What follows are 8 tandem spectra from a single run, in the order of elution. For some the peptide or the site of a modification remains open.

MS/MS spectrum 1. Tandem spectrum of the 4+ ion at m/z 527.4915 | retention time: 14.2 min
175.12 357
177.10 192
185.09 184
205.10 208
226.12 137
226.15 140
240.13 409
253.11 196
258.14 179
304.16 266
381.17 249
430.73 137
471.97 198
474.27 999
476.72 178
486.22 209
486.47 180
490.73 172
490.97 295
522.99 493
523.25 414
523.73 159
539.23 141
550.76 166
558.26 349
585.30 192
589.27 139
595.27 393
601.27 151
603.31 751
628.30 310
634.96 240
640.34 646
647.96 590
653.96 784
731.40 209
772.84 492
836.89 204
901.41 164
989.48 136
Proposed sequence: FGTEKC[Carbamidomethyl]EHEEEKEGLER
Confidence in the match: firm
Runners-up: none close
Backbone bonds with an ion: 13 of 16 | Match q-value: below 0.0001
Peak labels: 175.12: y1, 177.10: a2, 205.10: b2, 240.13: int(EK-H2O), 258.14: int(EK), 304.16: y2, 430.73: y7++, 474.27: y4, 490.73: y16++++, 490.97: y16++++ isotope, 522.99: parent-H2O++++, 523.25: parent-H2O++++ isotope, 550.76: y9-H2O++, 558.26: y13+++, 585.30: y5-H2O, 601.27: y14+++, 603.31: y5, 628.30: y10++, 634.96: y15+++, 653.96: y16+++, 731.40: y6, 772.84: y12++, 836.89: y13++, 901.41: y14++, 989.48: y8

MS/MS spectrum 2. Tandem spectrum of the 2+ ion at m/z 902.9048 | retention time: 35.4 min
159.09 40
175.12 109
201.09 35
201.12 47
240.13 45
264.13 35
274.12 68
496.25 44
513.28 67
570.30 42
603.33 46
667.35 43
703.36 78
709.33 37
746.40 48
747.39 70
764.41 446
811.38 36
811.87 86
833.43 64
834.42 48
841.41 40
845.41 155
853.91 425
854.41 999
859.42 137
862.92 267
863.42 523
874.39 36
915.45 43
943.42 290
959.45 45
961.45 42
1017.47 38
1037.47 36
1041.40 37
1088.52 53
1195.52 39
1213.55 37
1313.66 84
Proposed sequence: LC[Carbamidomethyl]WNGSRS[Phospho]PPGPPGSR
Confidence in the match: good
Runners-up: none close
Backbone bonds with an ion: 7 of 15 | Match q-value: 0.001
Peak labels: 159.09: W immonium, 175.12: y1, 274.12: b2, 496.25: y5-NH3, 513.28: y5, 570.30: y6, 667.35: y7, 746.40: y8-H2O, 747.39: y8-NH3, 764.41: y8, 833.43: y9-H3PO4, 853.91: parent-H3PO4++, 874.39: b7, 943.42: b8-H3PO4, 1041.40: b8, 1213.55: y12-H2O

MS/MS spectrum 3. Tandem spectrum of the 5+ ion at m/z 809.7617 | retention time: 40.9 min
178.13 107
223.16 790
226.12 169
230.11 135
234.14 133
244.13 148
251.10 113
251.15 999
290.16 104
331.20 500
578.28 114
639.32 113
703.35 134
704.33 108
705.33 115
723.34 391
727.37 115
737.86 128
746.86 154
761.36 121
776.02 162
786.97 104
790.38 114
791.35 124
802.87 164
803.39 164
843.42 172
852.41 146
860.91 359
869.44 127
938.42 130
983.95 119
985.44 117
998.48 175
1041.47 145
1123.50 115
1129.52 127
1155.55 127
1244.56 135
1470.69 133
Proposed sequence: HLTQQDTRPAEQSLDMDDKDYSEADGLSERTT[Phospho]PSK
Confidence in the match: tentative
Runners-up: HLTQQDTRPAEQSLDMDDKDYSEADGLS[Phospho]ERTTPSK, speculative; HLTQQDTRPAEQSLDMDDKDYSEADGLSERT[Phospho]TPSK, speculative
Too few site-determining ions to place the modification firmly.
Peak labels for the first candidate: 223.16: a2, 230.11: int(TQ), 234.14: y2, 244.13: int(DK), 251.10: int(YS), 251.15: b2, 331.20: y3, 578.28: y10++, 639.32: b11++, 703.35: b12++, 705.33: b6-H2O, 723.34: b6, 737.86: b13-H2O++, 746.86: b13++, 803.39: b14++, 852.41: b15-NH3++, 860.91: b15++, 983.95: b17++, 985.44: y8, 1041.47: b18++, 1155.55: y10, 1244.56: b21++

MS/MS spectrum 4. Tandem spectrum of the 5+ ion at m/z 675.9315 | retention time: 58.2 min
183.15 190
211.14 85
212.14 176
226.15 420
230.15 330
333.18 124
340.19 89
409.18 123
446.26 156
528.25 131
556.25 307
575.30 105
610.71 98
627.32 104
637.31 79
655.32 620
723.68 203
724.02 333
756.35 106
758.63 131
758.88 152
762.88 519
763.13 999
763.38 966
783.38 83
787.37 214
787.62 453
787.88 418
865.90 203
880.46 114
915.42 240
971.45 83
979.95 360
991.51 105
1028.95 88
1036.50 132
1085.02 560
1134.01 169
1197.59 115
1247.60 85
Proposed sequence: TKPSSHFVPKPIEVC[Carbamidomethyl]MYREPS[Phospho]LHEIGEK
Confidence in the match: good
Runners-up: none close
Backbone bonds with an ion: 6 of 27 | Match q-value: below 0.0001
Peak labels: 212.14: b2-H2O, 230.15: b2, 333.18: y3, 340.19: int(PIE), 409.18: int(PSSH), 446.26: y4, 556.25: int(PSSHF), 575.30: y5, 655.32: int(PSSHFV), 756.35: y18+++, 865.90: y14-H3PO4++, 979.95: y16-H3PO4++, 991.51: y9-H3PO4, 1028.95: y16++, 1036.50: y17-H3PO4++, 1085.02: y18-H3PO4++, 1134.01: y18++, 1197.59: y20-H3PO4++

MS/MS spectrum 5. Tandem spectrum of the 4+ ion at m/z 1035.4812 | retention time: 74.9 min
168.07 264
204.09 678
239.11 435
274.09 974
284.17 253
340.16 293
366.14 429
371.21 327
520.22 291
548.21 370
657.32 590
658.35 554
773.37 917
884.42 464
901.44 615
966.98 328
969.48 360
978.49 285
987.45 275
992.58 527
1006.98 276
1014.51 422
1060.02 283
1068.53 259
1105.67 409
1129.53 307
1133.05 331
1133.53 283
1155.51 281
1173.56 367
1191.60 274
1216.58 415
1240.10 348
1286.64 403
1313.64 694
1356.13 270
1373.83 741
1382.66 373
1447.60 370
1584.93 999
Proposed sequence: QSPDHPTLGASVLHITENGPTEVDYS[Phospho]PSDIQDSSLSHK
Confidence in the match: tentative
Runners-up: QSPDHPTLGASVLHIT[Phospho]ENGPTEVDYSPSDIQDSSLSHK, speculative; QSPDHPTLGASVLHITENGPT[Phospho]EVDYSPSDIQDSSLSHK, speculative
Too few site-determining ions to place the modification firmly.
Peak labels for the first candidate: 284.17: y2, 371.21: y3, 548.21: b5-NH3, 657.32: y12++, 658.35: y6, 773.37: y7, 884.42: y8-NH3, 901.44: y8, 969.48: b19-NH3++, 987.45: b10-NH3, 1014.51: y9, 1068.53: b21-NH3++, 1129.53: y10, 1133.05: b22-NH3++, 1173.56: b12-NH3, 1216.58: y11, 1240.10: b24-NH3++, 1286.64: b13-NH3, 1313.64: y12, 1382.66: y13-H3PO4

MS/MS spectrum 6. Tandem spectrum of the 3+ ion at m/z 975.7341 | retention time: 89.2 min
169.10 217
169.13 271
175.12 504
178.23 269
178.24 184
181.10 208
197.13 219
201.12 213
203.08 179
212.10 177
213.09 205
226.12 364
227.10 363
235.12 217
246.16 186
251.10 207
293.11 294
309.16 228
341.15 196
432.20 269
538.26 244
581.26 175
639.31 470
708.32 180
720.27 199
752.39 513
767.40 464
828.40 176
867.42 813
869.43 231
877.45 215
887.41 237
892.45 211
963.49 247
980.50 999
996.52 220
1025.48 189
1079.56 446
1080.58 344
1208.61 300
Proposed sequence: NPPPQDYESDDES[Phospho]YEVLDLTEYAR
Confidence in the match: tentative
Runners-up: NPPPQDYES[Phospho]DDESYEVLDLTEYAR, speculative; NPPPQDY[Phospho]ESDDESYEVLDLTEYAR, speculative; NPPPQDYESDDESY[Phospho]EVLDLTEYAR, speculative
Too few site-determining ions to place the modification firmly.
Peak labels for the first candidate: 175.12: y1, 212.10: b2, 226.12: int(PQ), 246.16: y2, 293.11: int(YE), 309.16: b3, 341.15: int(PQD), 538.26: y4, 639.31: y5, 752.39: y6, 867.42: y7, 980.50: y8, 1208.61: y10

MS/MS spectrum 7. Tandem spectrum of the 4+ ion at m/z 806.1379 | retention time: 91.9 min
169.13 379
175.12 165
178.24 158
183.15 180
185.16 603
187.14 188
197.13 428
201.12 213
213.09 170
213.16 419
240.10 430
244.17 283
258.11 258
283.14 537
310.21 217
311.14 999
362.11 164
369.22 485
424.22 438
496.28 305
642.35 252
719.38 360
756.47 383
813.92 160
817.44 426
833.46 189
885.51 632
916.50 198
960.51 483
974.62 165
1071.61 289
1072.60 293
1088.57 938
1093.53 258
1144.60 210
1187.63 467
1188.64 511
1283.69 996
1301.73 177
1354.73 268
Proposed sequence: ADLPVITIDPAS[Phospho]PQS[Phospho]PESVDLVNEELKGK
Confidence in the match: tentative
Runners-up: ADLPVITIDPAS[Phospho]PQSPES[Phospho]VDLVNEELKGK, speculative; ADLPVITIDPASPQS[Phospho]PES[Phospho]VDLVNEELKGK, speculative
Too few site-determining ions to place the modification firmly.
Peak labels for the first candidate: 496.28: b5, 817.44: y7, 916.50: y8, 1093.53: y20-H3PO4++, 1144.60: y10

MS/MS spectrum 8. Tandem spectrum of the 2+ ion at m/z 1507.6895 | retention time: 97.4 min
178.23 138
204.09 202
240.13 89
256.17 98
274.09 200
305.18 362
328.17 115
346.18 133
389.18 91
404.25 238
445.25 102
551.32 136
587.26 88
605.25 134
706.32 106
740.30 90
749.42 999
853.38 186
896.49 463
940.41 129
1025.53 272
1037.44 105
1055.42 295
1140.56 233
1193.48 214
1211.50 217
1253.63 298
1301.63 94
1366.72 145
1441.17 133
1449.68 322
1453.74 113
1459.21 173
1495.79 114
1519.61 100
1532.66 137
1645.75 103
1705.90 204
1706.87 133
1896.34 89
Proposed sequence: MKESETFSDSS[Phospho]PIEIIDEFPTFVSAK
Confidence in the match: fair
Runners-up: MKESETFSDS[Phospho]SPIEIIDEFPTFVSAK, speculative
Too few site-determining ions to place the modification firmly.
Peak labels for the first candidate: 305.18: y3, 328.17: int(FPT-H2O), 346.18: int(FPT), 389.18: b3, 404.25: y4, 445.25: int(PTFV), 551.32: y5, 587.26: b5-H2O, 605.25: b5, 706.32: b6, 749.42: y7, 853.38: b7, 896.49: y8, 940.41: b8, 1025.53: y9, 1037.44: b9-H2O, 1055.42: b9, 1140.56: y10, 1211.50: b11-H3PO4, 1253.63: y11, 1366.72: y12, 1495.79: y13, 1519.61: b13, 1705.90: y15

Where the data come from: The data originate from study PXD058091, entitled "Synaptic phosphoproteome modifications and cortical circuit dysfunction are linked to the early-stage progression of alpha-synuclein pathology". Sample origin: Mus musculus. Sample conditions: strain: C57; material: sensorimotor cortex homogenate; treatment: alpha-synuclein preformed fibrils; time: 3 months post-injection; extract: phosphopeptide enrichment (PolyMAC). The digesting enzyme was trypsin. Fragmentation was carried out by HCD, with Orbitrap Fusion Lumos as the instrument.